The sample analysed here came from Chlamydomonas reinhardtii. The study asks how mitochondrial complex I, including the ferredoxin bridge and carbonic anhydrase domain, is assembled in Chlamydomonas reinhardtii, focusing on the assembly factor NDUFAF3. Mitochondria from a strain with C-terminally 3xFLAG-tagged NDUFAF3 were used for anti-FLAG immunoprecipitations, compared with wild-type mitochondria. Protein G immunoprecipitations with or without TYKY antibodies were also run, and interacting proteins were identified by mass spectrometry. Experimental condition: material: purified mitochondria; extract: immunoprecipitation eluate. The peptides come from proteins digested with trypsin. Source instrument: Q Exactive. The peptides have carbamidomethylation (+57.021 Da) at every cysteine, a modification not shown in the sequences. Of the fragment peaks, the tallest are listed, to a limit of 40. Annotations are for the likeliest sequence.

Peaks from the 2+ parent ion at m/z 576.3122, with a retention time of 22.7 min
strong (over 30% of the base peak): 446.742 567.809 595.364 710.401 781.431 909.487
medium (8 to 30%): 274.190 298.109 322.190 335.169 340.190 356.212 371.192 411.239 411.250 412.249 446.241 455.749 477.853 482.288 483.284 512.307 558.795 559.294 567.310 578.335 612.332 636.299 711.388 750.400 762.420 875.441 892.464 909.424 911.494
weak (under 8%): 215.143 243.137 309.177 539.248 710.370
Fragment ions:
- y2+ +VR, 274.190
- y3+ +H, 411.250
- y4+ +A, 482.288
- y5+ +L, 595.364
- y6+ +D, 710.401
- y7+ +A, 781.431
- y8+ +Q, 909.487
- b2+ +EL, 243.137
- b3+ +Q, 371.192
- y5-NH3+, 578.335
- y8-NH3+, 892.464
- y8-H2O++, 446.241
- y8-NH3++, 446.742
- b5-H2O+, 539.248
- a2+, 215.143
- precursor-H2O++, 567.310
- precursor-NH3++, 567.809
- int(LAH), 322.190
ID: ELQADLAHVR (0.99)
Molecular formula: C49H82N16O16
Intensity explained: 64%
Backbone bonds with an ion: 7 of 9
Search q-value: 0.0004
Precursor neutral mass: 1150.610 Da
Residues the ladder does not order: E1-L2, V9-R10